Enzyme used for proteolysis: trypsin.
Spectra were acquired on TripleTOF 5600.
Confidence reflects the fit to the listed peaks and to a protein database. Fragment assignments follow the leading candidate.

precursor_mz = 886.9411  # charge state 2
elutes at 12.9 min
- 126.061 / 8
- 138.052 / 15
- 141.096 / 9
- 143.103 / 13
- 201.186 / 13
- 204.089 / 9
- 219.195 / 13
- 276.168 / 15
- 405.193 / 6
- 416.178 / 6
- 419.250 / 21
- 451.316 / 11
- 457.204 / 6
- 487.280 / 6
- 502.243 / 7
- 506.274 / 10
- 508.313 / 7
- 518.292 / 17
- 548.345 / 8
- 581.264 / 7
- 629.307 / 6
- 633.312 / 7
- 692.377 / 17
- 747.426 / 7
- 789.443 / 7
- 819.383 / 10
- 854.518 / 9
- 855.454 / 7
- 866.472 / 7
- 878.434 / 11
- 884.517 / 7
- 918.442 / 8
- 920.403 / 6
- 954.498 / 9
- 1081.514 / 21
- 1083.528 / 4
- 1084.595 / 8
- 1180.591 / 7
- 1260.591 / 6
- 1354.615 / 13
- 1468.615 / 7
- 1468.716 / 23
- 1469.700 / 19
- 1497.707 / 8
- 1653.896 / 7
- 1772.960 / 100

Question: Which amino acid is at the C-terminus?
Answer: Arginine, written R.

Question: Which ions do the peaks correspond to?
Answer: 276.168 y2 | 518.292 y4 | 633.312 y5 | 819.383 y7 | 918.442 y8 | 1081.514 y9 | 1180.591 y10 | 419.250 b1 | 692.377 b4 | 855.454 b5 | 878.434 precursor-17^2

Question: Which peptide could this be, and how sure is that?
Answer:
  [iTRAQ8plex]-NSSVYVEGDIETR (prob. 99%)

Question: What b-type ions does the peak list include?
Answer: b1, b4 and b5.

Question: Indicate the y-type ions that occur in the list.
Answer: y2, y4, y5, y7, y8, y9 and y10.